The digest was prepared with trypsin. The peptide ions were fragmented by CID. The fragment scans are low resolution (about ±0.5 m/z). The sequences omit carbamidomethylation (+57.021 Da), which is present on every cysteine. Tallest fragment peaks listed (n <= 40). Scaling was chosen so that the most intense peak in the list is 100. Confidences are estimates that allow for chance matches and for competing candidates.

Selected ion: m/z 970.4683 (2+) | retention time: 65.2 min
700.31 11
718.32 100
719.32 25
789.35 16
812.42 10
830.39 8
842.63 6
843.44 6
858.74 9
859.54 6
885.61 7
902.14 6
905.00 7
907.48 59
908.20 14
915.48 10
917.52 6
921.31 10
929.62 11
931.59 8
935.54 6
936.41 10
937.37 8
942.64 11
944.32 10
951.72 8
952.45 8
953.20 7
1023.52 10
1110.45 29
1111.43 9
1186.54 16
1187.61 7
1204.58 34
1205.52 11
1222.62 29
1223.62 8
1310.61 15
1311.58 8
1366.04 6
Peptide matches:
1) VSAGDSITVSSFAPPDDFK (fairly confident)
Mods: none; Chemical formula: C86H130N20O31; Theoretical neutral mass: 1938.9211 Da; Matched intensity: 59%; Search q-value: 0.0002; Order not shown by the fragments: V1-I7, T8-V9, P14-K19
Peaks accounted for: 718.32 [y6] | 1204.58 [b13-H2O] | 1222.62 [b13] | 1110.45 [y10] | 719.32 [y6 isotope] | 789.35 [y7] | 1310.61 [y12] | 1205.52 [b13-H2O isotope] | 700.31 [y6-H2O] | 936.41 [y8] | 812.42 [b9-H2O] | 1023.52 [y9] | 1111.43 [y10 isotope] | 830.39 [b9] | 937.37 [y8 isotope] | 1223.62 [b13 isotope] | 1311.58 [y12 isotope] | 917.52 [b10]